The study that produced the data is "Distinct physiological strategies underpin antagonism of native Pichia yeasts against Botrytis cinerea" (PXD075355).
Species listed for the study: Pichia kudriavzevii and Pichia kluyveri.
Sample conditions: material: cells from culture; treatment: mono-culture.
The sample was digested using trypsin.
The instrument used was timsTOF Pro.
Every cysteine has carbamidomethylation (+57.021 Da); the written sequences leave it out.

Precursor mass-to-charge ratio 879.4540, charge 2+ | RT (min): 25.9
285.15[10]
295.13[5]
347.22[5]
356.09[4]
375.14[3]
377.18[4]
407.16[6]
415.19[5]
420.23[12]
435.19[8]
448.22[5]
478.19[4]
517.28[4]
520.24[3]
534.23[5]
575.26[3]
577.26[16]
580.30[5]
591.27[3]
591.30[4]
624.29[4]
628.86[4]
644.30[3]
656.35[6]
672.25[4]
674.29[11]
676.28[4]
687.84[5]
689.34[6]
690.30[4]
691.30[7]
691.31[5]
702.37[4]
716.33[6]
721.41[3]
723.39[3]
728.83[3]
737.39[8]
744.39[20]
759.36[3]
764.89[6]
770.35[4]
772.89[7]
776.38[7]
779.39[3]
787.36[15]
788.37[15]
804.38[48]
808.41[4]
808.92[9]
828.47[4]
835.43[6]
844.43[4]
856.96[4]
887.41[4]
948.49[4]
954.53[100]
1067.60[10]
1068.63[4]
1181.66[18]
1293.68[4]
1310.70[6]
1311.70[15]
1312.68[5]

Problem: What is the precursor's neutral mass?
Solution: 1756.893 Da [(m/z − 1.00728) × 2].

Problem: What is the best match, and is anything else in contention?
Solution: AAAAYENLPLYAYISK
Probability correct: 99%

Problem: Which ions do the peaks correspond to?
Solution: 285.15 b4+; 347.22 y3+; 407.16 internal YEN; 448.22 b5+; 478.19 internal AYEN; 577.26 b6+; 674.29 b7-NH3+; 691.31 b7+; 737.39 y12++; 744.39 y6+; 772.89 y13++; 787.36 b8-NH3+; 804.38 b8+; 808.41 y14++; 835.43 y15-NH3++; 954.53 y8+; 1067.60 y9+; 1181.66 y10+; 1293.68 y11-NH3+; 1310.70 y11+

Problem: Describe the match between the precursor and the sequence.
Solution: Theoretical m/z 879.4591; mass error -5.8 ppm.